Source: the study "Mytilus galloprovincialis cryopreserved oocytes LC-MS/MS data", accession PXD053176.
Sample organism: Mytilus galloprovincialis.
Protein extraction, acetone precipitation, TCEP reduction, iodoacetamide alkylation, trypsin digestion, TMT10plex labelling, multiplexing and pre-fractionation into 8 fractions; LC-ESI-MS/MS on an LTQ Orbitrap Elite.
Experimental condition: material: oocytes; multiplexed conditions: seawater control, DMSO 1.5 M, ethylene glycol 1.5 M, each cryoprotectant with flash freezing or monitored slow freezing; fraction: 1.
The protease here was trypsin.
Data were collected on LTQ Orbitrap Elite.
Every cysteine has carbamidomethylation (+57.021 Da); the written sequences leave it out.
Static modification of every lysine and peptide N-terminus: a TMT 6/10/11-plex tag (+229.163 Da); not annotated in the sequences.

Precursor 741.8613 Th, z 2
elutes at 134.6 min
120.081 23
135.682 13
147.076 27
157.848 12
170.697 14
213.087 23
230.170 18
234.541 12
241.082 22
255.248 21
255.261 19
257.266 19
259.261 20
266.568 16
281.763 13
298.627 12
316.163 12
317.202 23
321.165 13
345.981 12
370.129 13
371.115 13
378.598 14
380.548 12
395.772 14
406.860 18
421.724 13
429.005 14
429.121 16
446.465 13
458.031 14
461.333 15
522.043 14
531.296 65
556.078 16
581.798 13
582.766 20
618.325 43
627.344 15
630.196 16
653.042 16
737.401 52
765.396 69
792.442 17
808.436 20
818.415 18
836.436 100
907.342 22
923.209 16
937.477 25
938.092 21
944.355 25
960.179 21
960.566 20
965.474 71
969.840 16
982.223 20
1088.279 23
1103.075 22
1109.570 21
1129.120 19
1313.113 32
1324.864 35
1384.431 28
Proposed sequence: SVDSFAEIEEQ (0.99)
Modifications: only the fixed ones; Molecular formula: C61[13C]4H100N13[15N]O25; Theoretical neutral mass: 1481.7089 Da; Error: -0.5 ppm; Intensity explained: 38%; Backbone bonds with an ion: 7 of 10; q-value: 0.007; Taxon: Mytilus galloprovincialis; Precursor neutral mass: 1481.708 Da; Cleavage: one end was not made by the enzyme; Order taken from the database: V2-D3, I8-E10
Peaks accounted for: 147.076 y1+; 317.202 b1+; 531.296 b3+; 618.325 b4+; 765.396 b5+; 836.436 b6+; 965.474 b7+; 818.415 b6-H2O+; 737.401 a5+; 808.436 a6+; 937.477 a7+; 120.081 F immonium; 230.170 intact tag